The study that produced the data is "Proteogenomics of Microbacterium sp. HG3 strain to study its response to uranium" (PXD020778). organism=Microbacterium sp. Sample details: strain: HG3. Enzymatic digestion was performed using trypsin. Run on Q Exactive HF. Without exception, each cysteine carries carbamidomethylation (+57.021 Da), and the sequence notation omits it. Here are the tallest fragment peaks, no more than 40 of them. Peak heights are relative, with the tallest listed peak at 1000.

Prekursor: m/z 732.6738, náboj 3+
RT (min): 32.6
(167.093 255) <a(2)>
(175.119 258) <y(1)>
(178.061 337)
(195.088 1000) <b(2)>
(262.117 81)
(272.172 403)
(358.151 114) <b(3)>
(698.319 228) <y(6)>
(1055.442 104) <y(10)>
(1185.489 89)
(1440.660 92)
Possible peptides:
- GHYANTIAALEANGDHEGAER (0.90)
PTMs: none | Formula: C91H138N30O34 | Calculated mass: 2194.9992 Da | Share of listed intensity explained: 66% | Bond coverage: 5 of 20 | Stretches of unproven order: G1-H2, A4-E11, A12-D15, H16-E20